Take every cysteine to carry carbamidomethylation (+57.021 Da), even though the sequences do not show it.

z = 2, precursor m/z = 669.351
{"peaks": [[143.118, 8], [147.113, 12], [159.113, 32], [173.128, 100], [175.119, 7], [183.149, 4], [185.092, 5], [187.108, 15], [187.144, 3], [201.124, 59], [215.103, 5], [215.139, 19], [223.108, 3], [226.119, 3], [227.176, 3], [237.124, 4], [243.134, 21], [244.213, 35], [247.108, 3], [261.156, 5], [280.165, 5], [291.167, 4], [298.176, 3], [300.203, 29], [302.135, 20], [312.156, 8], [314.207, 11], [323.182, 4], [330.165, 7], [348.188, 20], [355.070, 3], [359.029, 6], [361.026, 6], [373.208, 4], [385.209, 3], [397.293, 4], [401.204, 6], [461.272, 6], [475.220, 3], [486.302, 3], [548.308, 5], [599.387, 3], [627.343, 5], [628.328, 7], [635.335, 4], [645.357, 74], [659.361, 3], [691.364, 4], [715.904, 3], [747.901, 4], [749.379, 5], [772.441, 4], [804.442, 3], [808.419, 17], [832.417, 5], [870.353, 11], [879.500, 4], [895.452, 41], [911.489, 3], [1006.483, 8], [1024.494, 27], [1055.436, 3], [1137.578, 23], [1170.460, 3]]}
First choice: SILESYPSISNK (confident, 99%)
Molecular formula: C59H96N14O21 | Monoisotopic mass: 1336.6874 Da | Explained intensity: 65% | Bond coverage: 10 of 11 | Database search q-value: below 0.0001 | Source protein: Putative transcription enhancer protein (EHI_140650, C4M3N7) | Residues: 659-670 | Protein's organism: Entamoeba histolytica | Precursor neutral mass: 1336.687 Da | Order not shown by the fragments: S1-I2
What each peak is:
mz,ion
147.113,y1
173.128,a2
185.092,internal PS
201.124,b2
215.139,internal LE-CO
227.176,internal IL
243.134,internal LE
261.156,y2
280.165,internal PSI-H2O
298.176,internal PSI
312.156,internal LES-H2O
314.207,b3
323.182,y6++
330.165,internal LES
348.188,y3
385.209,internal PSIS
461.272,y4
548.308,y5
627.343,y6-H2O
628.328,y6-NH3
645.357,y6
808.419,y7
895.452,y8
1006.483,y9-H2O
1024.494,y9
1137.578,y10

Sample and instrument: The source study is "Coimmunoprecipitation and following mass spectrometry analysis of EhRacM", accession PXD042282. Sampled organism(s): Entamoeba histolytica HM-1:IMSS. Recorded for this sample: strain: HM-1:IMSS; material: trophozoites; genotype: HA-EhRacM overexpression; treatment: DSP crosslinking; medium: BIS medium; extract: anti-HA co-immunoprecipitation eluate. Protein digestion was performed with trypsin. The instrument in this experiment was Orbitrap Fusion Lumos.